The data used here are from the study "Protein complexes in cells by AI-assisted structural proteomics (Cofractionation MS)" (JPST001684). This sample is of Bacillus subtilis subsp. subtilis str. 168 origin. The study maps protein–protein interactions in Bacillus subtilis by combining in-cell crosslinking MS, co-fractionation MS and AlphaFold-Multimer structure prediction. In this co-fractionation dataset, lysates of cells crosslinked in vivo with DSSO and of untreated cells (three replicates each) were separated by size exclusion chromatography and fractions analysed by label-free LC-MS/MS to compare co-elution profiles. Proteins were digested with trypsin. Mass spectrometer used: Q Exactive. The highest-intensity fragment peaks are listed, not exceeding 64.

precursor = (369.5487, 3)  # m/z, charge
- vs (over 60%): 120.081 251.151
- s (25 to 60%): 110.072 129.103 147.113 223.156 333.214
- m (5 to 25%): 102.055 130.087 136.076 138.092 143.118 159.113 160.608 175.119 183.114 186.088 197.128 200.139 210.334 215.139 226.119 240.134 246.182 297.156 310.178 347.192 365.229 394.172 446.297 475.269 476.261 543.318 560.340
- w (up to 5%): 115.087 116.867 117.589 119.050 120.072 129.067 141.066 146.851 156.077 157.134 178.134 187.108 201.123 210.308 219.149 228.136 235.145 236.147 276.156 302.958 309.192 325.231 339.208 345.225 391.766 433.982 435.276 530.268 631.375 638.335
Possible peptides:
1. HIPQANISVK (99%)
PTMs: none; Molecular formula: C49H83N15O14; Error: -0.1 ppm; Protein match: D-3-phosphoglycerate dehydrogenase (serA, P35136); Organism: Bacillus subtilis; Precursor neutral mass: 1105.624 Da; Residues whose order the peaks leave open: H1-I2, P3-Q4
Peak assignments: 147.11 = y1; 246.18 = y2; 333.21 = y3; 446.30 = y4; 560.34 = y5; 631.38 = y6; 251.15 = b2; 476.26 = b4; 129.10 = y1-H2O; 130.09 = y1-NH3; 215.14 = y4-NH3++; 543.32 = y5-NH3; 530.27 = b5-NH3; 223.16 = a2; 159.11 = internal SV-CO; 183.11 = internal IS-H2O; 186.09 = internal AN; 187.11 = internal SV; 200.14 = internal NI-CO; 201.12 = internal IS; 226.12 = internal PQ; 228.14 = internal NI; 297.16 = internal PQA; 110.07 = imm. H